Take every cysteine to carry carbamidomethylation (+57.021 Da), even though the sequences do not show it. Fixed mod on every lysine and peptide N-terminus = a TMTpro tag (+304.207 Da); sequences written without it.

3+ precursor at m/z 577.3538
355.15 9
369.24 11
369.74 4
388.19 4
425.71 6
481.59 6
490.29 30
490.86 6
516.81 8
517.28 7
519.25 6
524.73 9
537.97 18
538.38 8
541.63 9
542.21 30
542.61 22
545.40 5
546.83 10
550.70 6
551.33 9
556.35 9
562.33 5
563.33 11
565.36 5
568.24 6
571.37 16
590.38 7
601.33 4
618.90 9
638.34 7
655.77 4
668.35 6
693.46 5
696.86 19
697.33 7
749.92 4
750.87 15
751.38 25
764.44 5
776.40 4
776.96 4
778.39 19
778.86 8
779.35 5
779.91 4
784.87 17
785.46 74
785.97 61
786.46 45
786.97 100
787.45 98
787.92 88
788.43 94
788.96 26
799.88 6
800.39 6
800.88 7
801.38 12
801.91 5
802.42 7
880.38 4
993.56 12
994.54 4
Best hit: KLEISGVGYR (prob. 0.99)
Modified residues: only the fixed ones | Molecular formula: C66[13C]14H134N16[15N]4O21 | Theoretical neutral mass: 1729.0384 Da | Organism: Streptomyces formicae | Measured neutral mass: 1729.040 Da
Peaks accounted for:
- 369.24: b1(2+)
- 490.29: b3(2+)
- 546.83: b4(2+)
- 551.33: y5
- 571.37: precursor-H2O(3+)
- 590.38: b5(2+)
- 618.90: b6(2+)
- 638.34: y6
- 696.86: b8(2+)
- 751.38: y7
- 778.39: b9(2+)
- 880.38: y8
- 993.56: y9
- 994.54: y9+i

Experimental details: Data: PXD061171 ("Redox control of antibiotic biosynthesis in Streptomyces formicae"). Sample organism: Streptomyces formicae. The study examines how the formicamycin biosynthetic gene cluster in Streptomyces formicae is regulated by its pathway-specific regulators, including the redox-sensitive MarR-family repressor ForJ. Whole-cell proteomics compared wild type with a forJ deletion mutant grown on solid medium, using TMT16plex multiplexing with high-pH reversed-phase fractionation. Recorded for this sample: material: whole-cell biomass; medium: SFM agar; time: 5 days growth. Digestion protease: trypsin. These are CID spectra acquired on Orbitrap Eclipse. Fragment m/z values are accurate only to about 0.5.